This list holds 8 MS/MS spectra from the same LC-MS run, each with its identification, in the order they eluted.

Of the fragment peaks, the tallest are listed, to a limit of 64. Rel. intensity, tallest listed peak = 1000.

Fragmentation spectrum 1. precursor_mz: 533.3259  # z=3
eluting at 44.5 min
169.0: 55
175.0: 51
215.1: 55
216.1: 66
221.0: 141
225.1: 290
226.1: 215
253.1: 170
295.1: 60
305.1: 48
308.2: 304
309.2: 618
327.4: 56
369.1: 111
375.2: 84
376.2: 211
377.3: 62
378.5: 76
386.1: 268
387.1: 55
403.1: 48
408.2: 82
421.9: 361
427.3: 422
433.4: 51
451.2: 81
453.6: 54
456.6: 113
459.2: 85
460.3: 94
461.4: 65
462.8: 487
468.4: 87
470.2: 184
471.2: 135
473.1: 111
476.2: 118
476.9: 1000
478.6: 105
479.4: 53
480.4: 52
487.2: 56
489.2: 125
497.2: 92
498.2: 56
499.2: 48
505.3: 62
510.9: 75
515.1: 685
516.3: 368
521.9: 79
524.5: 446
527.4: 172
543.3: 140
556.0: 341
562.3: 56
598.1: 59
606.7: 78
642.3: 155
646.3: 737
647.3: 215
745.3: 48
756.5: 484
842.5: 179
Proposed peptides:
1. [TMT6plex]-SLLVNPVLFPNR (confidence 99%)
Mods: a TMT 6/10/11-plex tag on the N-terminus; Observed mass: 1596.956 Da
Fragment assignments: y1 = 175.0 | y3-NH3 = 369.1 | y3 = 386.1 | y3 M+1 = 387.1 | y7^2+ = 421.9 | b6^2+ = 427.3 | b7^2+ = 476.9 | y8^2+ = 478.6 | b8-H2O^2+ = 524.5 | precursor-H2O^3+ = 527.4 | b3 = 543.3 | b9^2+ = 606.7 | b4 = 642.3 | y5 = 646.3 | y5 M+1 = 647.3 | y6 = 745.3 | b5 = 756.5 | y7 = 842.5

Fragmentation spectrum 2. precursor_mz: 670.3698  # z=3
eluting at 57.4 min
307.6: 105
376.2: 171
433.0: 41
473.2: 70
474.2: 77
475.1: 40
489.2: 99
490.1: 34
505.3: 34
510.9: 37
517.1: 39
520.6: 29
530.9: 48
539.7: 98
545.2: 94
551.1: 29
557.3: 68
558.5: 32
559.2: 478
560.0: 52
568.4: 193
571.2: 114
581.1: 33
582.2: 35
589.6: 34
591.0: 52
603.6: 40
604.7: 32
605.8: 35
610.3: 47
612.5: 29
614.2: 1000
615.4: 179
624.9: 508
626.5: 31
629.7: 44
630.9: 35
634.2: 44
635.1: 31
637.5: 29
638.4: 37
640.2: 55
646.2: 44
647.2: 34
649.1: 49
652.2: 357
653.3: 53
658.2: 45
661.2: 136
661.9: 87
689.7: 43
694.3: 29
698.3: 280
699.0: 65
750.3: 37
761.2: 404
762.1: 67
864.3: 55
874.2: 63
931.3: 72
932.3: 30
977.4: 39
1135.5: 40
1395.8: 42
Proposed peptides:
1. [TMT6plex]-TTTLSMLTGLFPPTSGR (confidence 99%)
Mods: a TMT 6/10/11-plex tag on the N-terminus; Observed mass: 2008.088 Da
Fragment assignments: y6^2+ = 307.6 | b7^2+ = 489.2 | y5 = 517.1 | b8^2+ = 539.7 | b9-H2O^2+ = 559.2 | b9^2+ = 568.4 | y6 = 614.2 | b10^2+ = 624.9 | b4 = 646.2 | b11^2+ = 698.3 | y7 = 761.2 | y7 M+1 = 762.1 | b6 = 864.3 | y8 = 874.2 | y9 = 931.3 | y9 M+1 = 932.3 | b7 = 977.4 | b9 = 1135.5

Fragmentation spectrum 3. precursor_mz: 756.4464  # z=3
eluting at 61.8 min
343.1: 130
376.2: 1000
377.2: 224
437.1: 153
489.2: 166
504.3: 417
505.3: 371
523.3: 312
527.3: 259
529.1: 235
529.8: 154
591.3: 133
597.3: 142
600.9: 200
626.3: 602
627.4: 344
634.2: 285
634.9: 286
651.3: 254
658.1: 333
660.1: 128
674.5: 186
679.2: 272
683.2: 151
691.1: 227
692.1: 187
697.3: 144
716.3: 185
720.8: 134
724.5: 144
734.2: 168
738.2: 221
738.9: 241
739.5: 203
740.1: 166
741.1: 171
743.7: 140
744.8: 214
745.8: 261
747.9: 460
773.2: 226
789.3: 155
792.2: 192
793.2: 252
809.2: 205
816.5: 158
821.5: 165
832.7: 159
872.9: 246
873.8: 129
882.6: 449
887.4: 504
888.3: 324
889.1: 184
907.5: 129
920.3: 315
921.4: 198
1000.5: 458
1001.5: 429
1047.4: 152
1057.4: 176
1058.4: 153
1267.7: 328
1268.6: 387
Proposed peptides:
1. [TMT6plex]-LALVFNIPLHQINQVYR (confidence 99%)
Mods: a TMT 6/10/11-plex tag on the N-terminus; Observed mass: 2266.317 Da
Fragment assignments: b1 = 343.1 | y3 = 437.1 | b3 = 527.3 | y8^2+ = 529.1 | b4 = 626.3 | y10^2+ = 634.2 | b10^2+ = 674.5 | y5 = 679.2 | y11^2+ = 691.1 | b11^2+ = 738.2 | y12^2+ = 747.9 | y6 = 792.2 | y13^2+ = 821.5 | b6 = 887.4 | b6 M+1 = 888.3 | y7 = 920.3 | y7 M+1 = 921.4 | b7 = 1000.5 | y8 = 1057.4 | y10 = 1267.7

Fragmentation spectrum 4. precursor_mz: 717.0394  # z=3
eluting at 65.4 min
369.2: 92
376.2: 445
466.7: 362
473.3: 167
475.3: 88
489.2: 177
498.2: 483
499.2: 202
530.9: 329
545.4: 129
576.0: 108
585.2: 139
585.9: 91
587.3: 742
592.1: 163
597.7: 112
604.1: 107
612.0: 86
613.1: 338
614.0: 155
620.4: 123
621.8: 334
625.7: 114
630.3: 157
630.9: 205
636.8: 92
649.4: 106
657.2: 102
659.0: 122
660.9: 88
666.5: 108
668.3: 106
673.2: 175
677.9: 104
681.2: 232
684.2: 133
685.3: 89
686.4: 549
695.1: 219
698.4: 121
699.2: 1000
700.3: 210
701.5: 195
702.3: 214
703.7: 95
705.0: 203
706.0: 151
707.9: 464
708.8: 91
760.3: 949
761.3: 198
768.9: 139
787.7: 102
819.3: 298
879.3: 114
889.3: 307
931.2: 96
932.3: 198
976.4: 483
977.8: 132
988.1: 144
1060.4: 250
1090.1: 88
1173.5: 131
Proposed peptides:
1. [TMT6plex]-VEDDMLQLSEFDPLLR (confidence 99%)
Mods: a TMT 6/10/11-plex tag on the N-terminus; Observed mass: 2148.096 Da
Fragment assignments: b6^2+ = 466.7 | y4 = 498.2 | y4 M+1 = 499.2 | y9^2+ = 545.4 | b8^2+ = 587.3 | y5 = 613.1 | y5 M+1 = 614.0 | b9-H2O^2+ = 621.8 | b9^2+ = 630.9 | b10-H2O^2+ = 686.4 | y6 = 760.3 | y6 M+1 = 761.3 | b11^2+ = 768.9 | b5 = 819.3 | y7 = 889.3 | b6 = 932.3 | y8 = 976.4 | b15^2+ = 988.1 | b7 = 1060.4 | b8 = 1173.5

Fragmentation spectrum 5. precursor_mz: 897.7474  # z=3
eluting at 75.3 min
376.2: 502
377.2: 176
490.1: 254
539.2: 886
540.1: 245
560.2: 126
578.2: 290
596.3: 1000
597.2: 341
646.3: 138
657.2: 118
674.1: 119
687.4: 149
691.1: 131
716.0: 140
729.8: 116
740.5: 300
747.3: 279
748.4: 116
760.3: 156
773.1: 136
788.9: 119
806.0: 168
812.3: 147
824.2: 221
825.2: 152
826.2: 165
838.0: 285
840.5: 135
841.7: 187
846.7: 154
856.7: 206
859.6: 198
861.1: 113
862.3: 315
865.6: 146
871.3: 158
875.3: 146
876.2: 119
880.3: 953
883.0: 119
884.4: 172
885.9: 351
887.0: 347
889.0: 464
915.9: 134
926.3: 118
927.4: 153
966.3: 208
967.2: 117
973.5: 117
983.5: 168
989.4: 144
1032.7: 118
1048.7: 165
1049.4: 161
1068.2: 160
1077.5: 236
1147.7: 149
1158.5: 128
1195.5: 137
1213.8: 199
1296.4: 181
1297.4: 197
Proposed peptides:
1. [Acetyl]-MEC[Carbamidomethyl]DLM[Oxidation]ETDILESLEDLGYK[TMT6plex] (confidence 90%)
2. [Acetyl]-M[Oxidation]EC[Carbamidomethyl]DLMETDILESLEDLGYK[TMT6plex] (confidence 5%)
Positional isomers that this scan does not fully resolve.
Mods: acetylation on the N-terminus, carbamidomethylation on C3, oxidation on M6 and a TMT 6/10/11-plex tag on K20; Observed mass: 2690.220 Da
Fragment assignments for the leading candidate: y1 = 376.2 | y1 M+1 = 377.2 | y2 = 539.2 | y2 M+1 = 540.1 | b4 = 578.2 | y3 = 596.3 | y3 M+1 = 597.2 | b5 = 691.1 | y12^2+ = 812.3 | y14^2+ = 927.4 | b8 = 1068.2 | b19^2+ = 1158.5 | y18^2+ = 1195.5 | b10 = 1296.4

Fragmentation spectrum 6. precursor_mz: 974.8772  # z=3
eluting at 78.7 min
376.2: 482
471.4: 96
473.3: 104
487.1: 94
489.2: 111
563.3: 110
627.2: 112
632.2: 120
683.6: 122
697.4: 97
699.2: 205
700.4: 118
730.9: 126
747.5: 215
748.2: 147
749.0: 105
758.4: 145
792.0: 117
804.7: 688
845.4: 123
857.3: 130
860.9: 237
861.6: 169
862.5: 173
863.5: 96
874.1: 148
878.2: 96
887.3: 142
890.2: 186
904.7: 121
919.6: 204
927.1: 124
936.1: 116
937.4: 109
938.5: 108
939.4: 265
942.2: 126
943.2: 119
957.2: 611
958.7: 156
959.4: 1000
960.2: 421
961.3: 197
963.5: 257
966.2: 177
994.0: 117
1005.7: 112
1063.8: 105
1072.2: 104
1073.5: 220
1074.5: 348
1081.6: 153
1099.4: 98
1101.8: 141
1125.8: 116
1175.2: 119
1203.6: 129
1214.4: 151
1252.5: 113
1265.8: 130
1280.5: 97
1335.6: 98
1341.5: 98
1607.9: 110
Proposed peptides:
1. [TMT6plex]-QEVLPLTLELEILENPPEEMK[TMT6plex] (confidence 99%)
Mods: a TMT 6/10/11-plex tag on the N-terminus and a TMT 6/10/11-plex tag on K21; Observed mass: 2921.610 Da
Fragment assignments: y1 = 376.2 | b2 = 487.1 | y2-H2O = 489.2 | b10^2+ = 683.6 | b4 = 699.2 | b11^2+ or y4-NH3 = 748.2 | b12^2+ = 804.7 | y5-NH3 = 845.4 | b13^2+ = 860.9 | y5 = 862.5 | y5 M+1 = 863.5 | y14^2+ = 957.2 | y6 = 959.4 | y6 M+1 = 960.2 | y7 = 1073.5 | b9 = 1252.5 | b12 = 1607.9

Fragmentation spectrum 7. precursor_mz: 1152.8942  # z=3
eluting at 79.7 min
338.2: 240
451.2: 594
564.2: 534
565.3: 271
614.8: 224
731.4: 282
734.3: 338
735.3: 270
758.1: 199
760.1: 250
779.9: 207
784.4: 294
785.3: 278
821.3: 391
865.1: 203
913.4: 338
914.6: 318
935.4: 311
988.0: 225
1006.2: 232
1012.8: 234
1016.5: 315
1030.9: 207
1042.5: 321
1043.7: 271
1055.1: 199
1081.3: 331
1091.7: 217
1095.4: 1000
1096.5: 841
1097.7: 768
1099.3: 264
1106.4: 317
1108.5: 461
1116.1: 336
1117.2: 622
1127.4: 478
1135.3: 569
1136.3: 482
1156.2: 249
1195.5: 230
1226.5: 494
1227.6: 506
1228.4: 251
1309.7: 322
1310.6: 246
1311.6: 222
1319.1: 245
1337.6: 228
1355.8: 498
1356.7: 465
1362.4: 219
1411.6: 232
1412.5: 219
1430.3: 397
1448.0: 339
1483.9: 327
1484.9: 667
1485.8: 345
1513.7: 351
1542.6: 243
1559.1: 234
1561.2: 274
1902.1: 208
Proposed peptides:
1. [TMT6plex]-IQEALEELAEQGDDEFTDVC[Carbamidomethyl]NSGLLLYR (confidence 99%)
Mods: a TMT 6/10/11-plex tag on the N-terminus and carbamidomethylation on C20; Observed mass: 3455.661 Da
Fragment assignments: y2 = 338.2 | y3 = 451.2 | y4 = 564.2 | y6 = 734.3 | b5 = 784.4 | y7 = 821.3 | b6 = 913.4 | y8 = 935.4 | b7 = 1042.5 | y9 = 1095.4 | y9 M+1 = 1096.5 | y19^2+ = 1116.1 | b9 = 1226.5 | y11 or b21-H2O^2+ = 1309.7 | b10-H2O = 1337.6 | b22^2+ = 1362.4

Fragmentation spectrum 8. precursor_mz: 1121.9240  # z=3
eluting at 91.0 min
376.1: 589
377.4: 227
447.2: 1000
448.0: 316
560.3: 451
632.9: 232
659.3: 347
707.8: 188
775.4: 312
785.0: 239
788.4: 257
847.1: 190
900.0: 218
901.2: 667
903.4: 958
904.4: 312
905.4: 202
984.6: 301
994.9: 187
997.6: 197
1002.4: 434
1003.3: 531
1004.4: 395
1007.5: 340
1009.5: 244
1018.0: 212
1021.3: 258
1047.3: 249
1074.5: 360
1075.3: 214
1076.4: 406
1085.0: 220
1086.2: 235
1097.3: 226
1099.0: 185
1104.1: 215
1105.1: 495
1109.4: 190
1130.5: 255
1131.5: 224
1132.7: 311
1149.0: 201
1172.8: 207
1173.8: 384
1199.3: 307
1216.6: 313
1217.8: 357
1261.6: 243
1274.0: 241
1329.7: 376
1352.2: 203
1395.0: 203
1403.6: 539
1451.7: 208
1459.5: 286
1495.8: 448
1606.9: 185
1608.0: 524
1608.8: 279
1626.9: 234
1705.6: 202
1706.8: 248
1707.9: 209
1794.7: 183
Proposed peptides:
1. [TMT6plex]-EDIAEITEMDTEVSNQITLVEDVLAK[TMT6plex] (confidence 99%)
Mods: a TMT 6/10/11-plex tag on the N-terminus and a TMT 6/10/11-plex tag on K26; Observed mass: 3362.750 Da
Fragment assignments: y1 = 376.1 | y2 = 447.2 | y3 = 560.3 | y4 = 659.3 | y6 = 903.4 | y6 M+1 = 904.4 | y16^2+ = 994.9 | y7 = 1002.4 | b16^2+ = 1018.0 | b17^2+ = 1074.5 | b8 = 1130.5 | b8 M+1 = 1131.5 | y9 = 1216.6 | b9 = 1261.6 | y10 = 1329.7 | b11-H2O or b24^2+ = 1459.5 | b13 = 1705.6 | b13 M+1 = 1706.8

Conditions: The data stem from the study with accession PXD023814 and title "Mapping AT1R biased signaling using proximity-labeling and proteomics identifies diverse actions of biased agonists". The sample is from Homo sapiens. The sample: material: cells (streptavidin-enriched proximity-labeled proteins); genotype: doxycycline-inducible AT1R-APEX overexpression; extract: biotin-streptavidin enrichment; method: TMT multiplexed labeling, Orbitrap. The proteins were cleaved with trypsin. Frag. method: CID. MS2 resolution: low (0.5 m/z tolerance).